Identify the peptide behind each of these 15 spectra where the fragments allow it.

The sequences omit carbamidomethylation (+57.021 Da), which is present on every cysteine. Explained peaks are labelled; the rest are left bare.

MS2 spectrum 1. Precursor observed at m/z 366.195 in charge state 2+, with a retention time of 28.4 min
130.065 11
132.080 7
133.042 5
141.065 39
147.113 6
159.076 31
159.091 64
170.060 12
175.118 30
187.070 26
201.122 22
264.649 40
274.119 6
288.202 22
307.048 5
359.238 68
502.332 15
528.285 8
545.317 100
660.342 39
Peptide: unknown

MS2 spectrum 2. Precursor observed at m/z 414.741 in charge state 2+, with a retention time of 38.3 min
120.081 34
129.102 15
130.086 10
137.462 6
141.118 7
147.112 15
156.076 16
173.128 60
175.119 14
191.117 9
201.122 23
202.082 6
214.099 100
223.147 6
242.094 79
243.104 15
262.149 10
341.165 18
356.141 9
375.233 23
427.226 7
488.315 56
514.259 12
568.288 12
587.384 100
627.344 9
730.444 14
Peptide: unassigned

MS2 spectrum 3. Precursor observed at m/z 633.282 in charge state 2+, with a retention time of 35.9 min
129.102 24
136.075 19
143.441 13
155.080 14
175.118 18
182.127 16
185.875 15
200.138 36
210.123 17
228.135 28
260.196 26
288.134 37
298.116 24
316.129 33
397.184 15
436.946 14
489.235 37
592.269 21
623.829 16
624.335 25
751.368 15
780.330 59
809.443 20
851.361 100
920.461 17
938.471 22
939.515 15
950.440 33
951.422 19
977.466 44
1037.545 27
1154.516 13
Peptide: no confident match

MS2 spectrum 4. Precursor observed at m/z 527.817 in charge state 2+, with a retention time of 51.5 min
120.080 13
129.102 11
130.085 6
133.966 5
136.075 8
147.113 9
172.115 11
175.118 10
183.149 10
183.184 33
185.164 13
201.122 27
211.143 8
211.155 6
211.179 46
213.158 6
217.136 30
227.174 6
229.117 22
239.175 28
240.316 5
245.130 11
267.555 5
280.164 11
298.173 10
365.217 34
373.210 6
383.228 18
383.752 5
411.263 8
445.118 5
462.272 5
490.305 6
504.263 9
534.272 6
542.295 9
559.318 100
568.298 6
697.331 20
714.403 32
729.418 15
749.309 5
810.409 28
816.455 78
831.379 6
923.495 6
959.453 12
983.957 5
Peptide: not identified

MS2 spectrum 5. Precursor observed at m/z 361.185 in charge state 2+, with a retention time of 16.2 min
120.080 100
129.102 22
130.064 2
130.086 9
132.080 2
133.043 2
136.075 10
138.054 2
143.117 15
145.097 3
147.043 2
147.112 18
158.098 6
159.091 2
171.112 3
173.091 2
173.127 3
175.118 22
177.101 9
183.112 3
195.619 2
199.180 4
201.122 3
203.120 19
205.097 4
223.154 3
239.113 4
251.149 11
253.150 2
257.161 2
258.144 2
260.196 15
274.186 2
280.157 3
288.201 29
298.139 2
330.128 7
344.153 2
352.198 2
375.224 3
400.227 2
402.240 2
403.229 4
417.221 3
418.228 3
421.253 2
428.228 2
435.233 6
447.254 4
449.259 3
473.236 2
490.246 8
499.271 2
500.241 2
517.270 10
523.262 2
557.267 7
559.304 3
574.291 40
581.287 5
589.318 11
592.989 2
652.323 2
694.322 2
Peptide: unknown

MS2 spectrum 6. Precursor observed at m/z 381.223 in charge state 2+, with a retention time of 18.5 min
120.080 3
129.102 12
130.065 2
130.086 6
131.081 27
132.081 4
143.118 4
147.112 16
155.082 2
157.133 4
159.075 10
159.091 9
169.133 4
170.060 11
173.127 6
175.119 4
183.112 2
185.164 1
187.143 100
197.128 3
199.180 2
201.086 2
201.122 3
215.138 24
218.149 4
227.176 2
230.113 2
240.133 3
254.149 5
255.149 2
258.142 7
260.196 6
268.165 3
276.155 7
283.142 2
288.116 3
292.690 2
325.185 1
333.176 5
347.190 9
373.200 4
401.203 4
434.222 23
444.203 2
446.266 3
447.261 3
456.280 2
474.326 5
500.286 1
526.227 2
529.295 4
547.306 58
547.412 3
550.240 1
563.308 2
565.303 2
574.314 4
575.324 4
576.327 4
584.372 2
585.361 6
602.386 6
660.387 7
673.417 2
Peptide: no reliable match

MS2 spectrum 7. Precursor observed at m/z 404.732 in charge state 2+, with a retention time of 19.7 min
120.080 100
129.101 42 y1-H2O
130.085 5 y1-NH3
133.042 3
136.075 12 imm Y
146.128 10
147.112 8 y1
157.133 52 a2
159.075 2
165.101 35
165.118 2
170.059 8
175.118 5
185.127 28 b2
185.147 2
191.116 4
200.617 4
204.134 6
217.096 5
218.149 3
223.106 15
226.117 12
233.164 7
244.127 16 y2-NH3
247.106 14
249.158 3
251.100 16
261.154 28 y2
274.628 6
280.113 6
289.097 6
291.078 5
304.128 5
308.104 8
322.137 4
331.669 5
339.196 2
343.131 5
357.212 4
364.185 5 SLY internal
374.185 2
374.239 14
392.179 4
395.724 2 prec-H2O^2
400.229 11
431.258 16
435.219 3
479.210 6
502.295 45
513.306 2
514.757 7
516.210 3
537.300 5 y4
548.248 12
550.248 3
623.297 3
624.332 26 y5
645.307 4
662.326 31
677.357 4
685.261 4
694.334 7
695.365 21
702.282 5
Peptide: ALSLYNK, probability 30%; or ALSYLNK, probability 10%

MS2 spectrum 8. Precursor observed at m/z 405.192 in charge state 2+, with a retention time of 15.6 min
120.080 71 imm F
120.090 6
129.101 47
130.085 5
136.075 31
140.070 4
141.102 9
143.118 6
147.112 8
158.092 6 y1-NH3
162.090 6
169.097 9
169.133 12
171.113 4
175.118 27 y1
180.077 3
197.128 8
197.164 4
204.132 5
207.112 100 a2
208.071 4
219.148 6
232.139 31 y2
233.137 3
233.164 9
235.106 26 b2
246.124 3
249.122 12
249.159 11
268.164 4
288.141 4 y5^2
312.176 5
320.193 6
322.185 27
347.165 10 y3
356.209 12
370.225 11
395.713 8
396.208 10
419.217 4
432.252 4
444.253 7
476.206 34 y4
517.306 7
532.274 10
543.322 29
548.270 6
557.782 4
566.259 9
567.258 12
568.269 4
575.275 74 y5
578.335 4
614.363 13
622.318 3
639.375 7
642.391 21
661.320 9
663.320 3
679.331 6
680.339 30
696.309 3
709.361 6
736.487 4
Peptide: SFVEDGR, probability 80%

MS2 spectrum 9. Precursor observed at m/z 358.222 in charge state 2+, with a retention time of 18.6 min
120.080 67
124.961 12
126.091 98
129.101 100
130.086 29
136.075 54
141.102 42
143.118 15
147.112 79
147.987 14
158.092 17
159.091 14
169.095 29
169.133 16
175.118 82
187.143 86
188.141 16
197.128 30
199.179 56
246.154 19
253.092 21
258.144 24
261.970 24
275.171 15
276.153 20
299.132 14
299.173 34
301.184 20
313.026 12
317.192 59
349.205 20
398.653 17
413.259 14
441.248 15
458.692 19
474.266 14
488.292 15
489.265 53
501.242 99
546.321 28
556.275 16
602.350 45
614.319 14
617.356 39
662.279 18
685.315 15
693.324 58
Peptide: not identified

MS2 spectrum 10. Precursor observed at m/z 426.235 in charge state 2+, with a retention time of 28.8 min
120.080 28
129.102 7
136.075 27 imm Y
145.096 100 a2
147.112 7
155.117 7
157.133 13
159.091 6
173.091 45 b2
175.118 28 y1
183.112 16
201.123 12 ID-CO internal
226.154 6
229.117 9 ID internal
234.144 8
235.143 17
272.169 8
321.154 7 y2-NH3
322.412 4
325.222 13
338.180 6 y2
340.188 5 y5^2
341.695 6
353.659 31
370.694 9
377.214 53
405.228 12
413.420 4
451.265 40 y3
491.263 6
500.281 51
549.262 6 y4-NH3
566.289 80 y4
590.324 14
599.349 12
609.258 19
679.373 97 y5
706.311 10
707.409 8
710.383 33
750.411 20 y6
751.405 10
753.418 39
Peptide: TAIDLYR, probability 98%

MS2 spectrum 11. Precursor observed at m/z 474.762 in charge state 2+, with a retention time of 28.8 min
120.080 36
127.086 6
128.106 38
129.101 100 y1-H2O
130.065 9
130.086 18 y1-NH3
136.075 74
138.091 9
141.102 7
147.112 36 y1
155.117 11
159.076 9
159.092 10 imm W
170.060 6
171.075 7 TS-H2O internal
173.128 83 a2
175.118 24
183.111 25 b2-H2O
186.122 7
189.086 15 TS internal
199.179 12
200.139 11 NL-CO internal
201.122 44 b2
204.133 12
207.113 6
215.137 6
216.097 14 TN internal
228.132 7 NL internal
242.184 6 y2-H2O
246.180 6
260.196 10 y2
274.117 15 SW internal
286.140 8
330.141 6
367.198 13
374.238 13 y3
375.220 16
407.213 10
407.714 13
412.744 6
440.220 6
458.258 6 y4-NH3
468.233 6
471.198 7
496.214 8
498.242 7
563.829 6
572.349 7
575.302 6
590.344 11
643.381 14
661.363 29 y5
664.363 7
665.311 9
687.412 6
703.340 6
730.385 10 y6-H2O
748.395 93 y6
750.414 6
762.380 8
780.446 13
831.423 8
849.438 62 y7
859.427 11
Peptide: VTSWTNLK, probability 95%

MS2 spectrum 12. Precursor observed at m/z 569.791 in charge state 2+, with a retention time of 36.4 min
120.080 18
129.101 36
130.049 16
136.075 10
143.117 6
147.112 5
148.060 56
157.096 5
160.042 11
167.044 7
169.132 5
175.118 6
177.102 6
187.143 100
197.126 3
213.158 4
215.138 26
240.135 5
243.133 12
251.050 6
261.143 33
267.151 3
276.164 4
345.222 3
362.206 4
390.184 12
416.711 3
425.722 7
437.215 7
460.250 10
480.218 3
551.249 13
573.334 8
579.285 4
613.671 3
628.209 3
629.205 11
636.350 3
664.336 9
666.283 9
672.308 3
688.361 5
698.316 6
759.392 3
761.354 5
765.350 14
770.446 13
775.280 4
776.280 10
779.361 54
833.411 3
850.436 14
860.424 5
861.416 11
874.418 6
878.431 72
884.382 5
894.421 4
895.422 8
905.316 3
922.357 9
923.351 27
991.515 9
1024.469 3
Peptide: no reliable match

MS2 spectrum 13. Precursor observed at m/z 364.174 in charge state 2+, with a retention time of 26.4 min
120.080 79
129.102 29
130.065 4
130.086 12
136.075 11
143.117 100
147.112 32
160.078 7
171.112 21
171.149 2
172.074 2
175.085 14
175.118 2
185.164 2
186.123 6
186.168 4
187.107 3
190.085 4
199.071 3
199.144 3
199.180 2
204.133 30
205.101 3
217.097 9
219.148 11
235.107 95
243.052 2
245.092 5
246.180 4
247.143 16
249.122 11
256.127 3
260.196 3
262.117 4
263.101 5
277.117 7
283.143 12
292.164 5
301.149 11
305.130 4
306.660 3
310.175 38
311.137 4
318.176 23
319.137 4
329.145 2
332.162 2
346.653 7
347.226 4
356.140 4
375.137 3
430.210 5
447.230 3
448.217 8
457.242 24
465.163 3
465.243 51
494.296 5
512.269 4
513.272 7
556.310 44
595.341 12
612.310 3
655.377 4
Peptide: unassigned

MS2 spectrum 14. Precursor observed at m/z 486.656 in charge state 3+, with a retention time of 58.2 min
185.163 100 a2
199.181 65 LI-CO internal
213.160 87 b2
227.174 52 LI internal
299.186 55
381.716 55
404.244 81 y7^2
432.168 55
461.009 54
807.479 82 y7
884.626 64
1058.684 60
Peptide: VLILVLPTHLAIR, probability 60%

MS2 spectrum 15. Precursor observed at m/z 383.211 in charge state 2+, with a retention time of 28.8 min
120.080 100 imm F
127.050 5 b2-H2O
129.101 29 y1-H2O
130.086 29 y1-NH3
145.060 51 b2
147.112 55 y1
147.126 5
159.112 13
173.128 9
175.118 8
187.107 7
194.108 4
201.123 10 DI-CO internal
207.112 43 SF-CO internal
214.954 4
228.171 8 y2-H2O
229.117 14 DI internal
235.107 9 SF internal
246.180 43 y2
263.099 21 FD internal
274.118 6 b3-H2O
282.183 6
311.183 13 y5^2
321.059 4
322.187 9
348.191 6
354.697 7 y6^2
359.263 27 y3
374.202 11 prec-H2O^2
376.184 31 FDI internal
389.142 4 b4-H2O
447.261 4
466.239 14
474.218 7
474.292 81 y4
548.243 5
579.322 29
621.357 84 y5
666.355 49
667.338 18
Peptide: GSFDIVK, probability 95%

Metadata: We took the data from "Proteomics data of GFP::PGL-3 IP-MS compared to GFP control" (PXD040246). Taxon: Caenorhabditis elegans. Sample details: material: embryos; treatment: heat stress (26 °C); extract: GFP-Trap immunoprecipitation. Proteins were digested with trypsin. The mass spectrometer used was Orbitrap Exploris 480, with HCD as the fragmentation method.